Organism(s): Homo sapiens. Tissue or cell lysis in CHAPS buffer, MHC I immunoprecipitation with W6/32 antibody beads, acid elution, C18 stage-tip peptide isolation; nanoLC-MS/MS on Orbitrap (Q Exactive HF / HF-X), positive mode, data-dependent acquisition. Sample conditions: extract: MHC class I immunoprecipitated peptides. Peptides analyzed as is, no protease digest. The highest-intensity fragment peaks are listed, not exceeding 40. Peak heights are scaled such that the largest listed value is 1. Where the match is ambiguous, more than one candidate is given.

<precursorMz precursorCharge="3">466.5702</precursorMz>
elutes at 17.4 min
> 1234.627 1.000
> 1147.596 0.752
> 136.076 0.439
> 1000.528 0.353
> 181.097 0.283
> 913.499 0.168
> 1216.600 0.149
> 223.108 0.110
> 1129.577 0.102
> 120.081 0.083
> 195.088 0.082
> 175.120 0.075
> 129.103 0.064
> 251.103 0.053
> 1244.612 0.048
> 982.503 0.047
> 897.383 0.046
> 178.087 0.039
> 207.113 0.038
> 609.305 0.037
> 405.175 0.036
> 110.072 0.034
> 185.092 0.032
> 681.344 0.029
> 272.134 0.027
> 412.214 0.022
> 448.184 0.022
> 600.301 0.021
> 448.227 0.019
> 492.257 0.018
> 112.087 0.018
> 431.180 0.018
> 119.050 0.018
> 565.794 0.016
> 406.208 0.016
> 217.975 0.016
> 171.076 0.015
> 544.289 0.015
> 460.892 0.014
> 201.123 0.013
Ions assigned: y1 +R 175.12, y7 913.50, y8 +S 1000.53, y9 +F 1147.60, y10 +S 1234.63, y10+++ 412.21, b2 +YS 251.10, y4-NH3 544.29, y5-NH3 681.34, y8-NH3++ 492.26, y9-H2O 1129.58, y9-NH3++ 565.79, y10-NH3++ 609.31, a2 223.11, p-NH3+++ 460.89, immonium H 110.07, immonium R-NH3 112.09, immonium F 120.08, immonium Y 136.08
Proposed sequence: YSFSSKHTRER [almost certain, 99%]
Modifications: none; Chemical formula: C60H92N20O19; Theoretical neutral mass: 1396.6848 Da; Explained intensity: 76%; Source protein: Peroxynitrite isomerase THAP4 (THAP4, Q8WY91); Position in protein: 238-248; Organism: Homo sapiens